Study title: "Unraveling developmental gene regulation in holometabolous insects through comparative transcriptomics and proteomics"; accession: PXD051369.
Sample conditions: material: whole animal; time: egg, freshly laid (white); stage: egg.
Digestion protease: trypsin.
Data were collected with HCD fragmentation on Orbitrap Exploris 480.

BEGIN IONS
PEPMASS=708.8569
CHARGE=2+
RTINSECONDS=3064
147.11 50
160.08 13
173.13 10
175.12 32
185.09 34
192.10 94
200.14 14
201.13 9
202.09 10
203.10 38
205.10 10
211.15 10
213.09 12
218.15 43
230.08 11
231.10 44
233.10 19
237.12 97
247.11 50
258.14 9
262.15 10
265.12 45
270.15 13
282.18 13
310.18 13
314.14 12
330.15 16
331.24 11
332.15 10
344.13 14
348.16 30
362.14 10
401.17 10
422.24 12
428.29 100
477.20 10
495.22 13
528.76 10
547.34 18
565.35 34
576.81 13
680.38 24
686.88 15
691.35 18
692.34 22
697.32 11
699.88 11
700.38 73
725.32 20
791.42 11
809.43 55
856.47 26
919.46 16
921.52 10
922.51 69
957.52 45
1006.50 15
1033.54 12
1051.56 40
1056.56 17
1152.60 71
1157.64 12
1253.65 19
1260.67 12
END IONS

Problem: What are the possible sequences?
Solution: YTTELEN[Deamidated]HPLAK
ID confidence: secure
Competing matches: none

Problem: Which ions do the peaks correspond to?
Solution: 428.29 is y4, 237.12 is a2, 1152.60 is y10, 922.51 is y8, 809.43 is y7, 147.11 is y1, 247.11 is b2-H2O, 265.12 is b2, 231.10 is int TE, 218.15 is y2, 1051.56 is y9, 203.10 is int TT, 185.09 is int TT-H2O, 565.35 is y5, 348.16 is b3-H2O, 680.38 is y6, 1253.65 is y11, 200.14 is y2-H2O, 495.22 is b4, 576.81 is y10^2, 282.18 is int PLA, 314.14 is int TTE-H2O, 213.09 is int TE-H2O, 1033.54 is y9-H2O, 791.42 is y7-H2O, 331.24 is y3, 211.15 is int PL, 332.15 is int TTE, 477.20 is b4-H2O, 201.13 is y2-NH3